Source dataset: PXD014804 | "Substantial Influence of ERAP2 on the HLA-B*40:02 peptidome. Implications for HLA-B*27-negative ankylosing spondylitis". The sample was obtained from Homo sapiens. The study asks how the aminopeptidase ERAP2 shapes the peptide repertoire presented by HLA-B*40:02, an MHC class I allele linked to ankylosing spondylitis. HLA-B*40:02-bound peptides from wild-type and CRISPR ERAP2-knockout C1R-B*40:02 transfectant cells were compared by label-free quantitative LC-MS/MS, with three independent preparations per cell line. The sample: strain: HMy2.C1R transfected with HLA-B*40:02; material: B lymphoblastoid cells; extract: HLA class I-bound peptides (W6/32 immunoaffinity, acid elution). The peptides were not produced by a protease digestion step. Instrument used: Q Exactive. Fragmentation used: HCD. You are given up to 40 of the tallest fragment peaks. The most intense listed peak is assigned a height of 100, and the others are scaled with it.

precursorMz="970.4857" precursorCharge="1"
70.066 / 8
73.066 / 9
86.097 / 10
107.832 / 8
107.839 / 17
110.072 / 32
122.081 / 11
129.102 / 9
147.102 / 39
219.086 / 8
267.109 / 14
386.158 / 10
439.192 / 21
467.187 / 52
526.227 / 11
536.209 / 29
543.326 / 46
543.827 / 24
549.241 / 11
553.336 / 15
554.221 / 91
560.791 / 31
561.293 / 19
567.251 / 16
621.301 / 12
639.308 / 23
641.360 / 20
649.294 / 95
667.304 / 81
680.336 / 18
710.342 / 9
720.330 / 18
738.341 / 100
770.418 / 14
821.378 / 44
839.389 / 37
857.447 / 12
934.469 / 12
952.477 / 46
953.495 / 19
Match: AEEHSIATL
Est. probability: 99%
Modifications: none
Elemental formula: C41H67N11O16
Calculated monoisotopic mass: 969.4767 Da
Precursor mass error: +1.8 ppm
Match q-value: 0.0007
Annotation: b7 = 738.341 | b6-18 = 649.294 | b5 = 554.221 | b6 = 667.304 | b4 = 467.187 | prec-18 = 952.477 | b8-18 = 821.378 | b8 = 839.389 | immonium H = 110.072 | b5-18 = 536.209 | a6 = 639.308 | a4 = 439.192 | y6 = 641.360 | b7-18 = 720.330 | int(EH) = 267.109 | a5 = 526.227 | immonium L/I = 86.097 | a7 = 710.342